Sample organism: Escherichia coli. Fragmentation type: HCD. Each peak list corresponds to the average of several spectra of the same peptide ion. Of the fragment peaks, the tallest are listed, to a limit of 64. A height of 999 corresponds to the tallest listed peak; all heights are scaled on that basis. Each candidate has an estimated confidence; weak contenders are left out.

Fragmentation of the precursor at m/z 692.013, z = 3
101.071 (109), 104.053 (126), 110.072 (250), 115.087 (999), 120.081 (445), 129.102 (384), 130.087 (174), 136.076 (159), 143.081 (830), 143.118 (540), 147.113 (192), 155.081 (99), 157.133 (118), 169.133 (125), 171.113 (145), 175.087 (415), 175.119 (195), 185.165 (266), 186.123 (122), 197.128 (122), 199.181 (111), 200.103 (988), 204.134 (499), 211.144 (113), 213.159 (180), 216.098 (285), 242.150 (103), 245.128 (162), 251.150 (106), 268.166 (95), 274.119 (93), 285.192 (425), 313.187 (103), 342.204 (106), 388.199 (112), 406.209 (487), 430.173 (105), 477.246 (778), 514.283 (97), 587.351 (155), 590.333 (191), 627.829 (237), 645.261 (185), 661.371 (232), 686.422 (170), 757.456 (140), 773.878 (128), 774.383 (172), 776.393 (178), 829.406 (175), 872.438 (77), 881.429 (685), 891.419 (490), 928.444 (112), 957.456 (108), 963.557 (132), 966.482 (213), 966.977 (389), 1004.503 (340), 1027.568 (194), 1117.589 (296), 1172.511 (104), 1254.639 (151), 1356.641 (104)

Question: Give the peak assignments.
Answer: 147.113 y1; 204.134 y2; 406.209 y3; 477.246 y4; 590.333 y5; 661.371 y6; 776.393 y7; 891.419 y8; 1004.503 y9; 1117.589 y10; 1254.639 y11; 627.829 y11++; 773.878 y13++; 881.429 y15++; 966.482 y17++; 143.081 b2; 200.103 b3; 313.187 b4; 129.102 y1-H2O; 130.087 y1-NH3; 186.123 y2-H2O; 388.199 y3-H2O; 829.406 y14-NH3++; 115.087 a2; 285.192 a4; 143.118 int(GL-CO); 171.113 int(GL); 216.098 int(SQ); 242.150 int(AGL); 251.150 int(HL); 274.119 int(AW(ox)); 342.204 int(LID); 430.173 int(YEH); 101.071 imm. Q; 110.072 imm. H; 136.076 imm. Y; 774.383 y13++ isotope; 966.977 y17++ isotope

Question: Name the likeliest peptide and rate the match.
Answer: AAGLSQYEHLIDDAIAW(ox)GK, very high

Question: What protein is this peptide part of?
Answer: Transaldolase A (talA, P0A867), residues 41 to 59.

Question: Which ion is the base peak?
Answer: The signal at m/z 115.087 corresponds to a2, namely the first 2 residues (AA), charge 1+, minus CO.

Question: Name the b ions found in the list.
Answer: b2, b3 and b4.

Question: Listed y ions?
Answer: y1, y2, y3, y4, y5, y6, y7, y8, y9, y10, y11, y13, y15 and y17.